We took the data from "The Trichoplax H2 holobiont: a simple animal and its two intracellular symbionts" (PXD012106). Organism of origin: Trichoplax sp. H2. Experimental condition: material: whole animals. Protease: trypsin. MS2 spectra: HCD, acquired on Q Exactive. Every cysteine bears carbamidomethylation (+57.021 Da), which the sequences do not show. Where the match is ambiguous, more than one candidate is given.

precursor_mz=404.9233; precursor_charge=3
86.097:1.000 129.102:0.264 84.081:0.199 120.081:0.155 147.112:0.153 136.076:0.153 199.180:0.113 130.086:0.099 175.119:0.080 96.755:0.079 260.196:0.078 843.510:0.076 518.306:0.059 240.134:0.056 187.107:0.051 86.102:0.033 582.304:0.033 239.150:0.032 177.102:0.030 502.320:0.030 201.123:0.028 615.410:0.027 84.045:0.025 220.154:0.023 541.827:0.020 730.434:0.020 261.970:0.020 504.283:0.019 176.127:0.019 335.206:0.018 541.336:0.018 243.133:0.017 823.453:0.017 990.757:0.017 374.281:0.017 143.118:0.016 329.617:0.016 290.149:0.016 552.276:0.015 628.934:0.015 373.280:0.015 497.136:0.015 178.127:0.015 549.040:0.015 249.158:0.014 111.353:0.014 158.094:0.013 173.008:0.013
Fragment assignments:
147.11,y1 +K
260.20,y2 +L
373.28,y3 +L
502.32,y4 +E
615.41,y5 +L
730.43,y6 +D
843.51,y7 +L
129.10,y1-H2O
130.09,y1-NH3
541.34,y9-H2O++
541.83,y9-NH3++
823.45,b7-NH3
243.13,int LE
84.05,immonium E-H2O
84.08,immonium K-NH3
86.10,immonium L/I
Candidates:
1. IQKLDLELLK (99%)
Theoretical neutral mass: 1211.7489 Da
Mass error: -0.7 ppm
Explained intensity: 63%
Bond coverage: 7 of 9
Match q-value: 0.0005
From protein: Charged multivesicular body protein 5 (TRIADDRAFT_64290, B3S8N7)
Position in protein: 35-44
Measured neutral mass: 1211.748 Da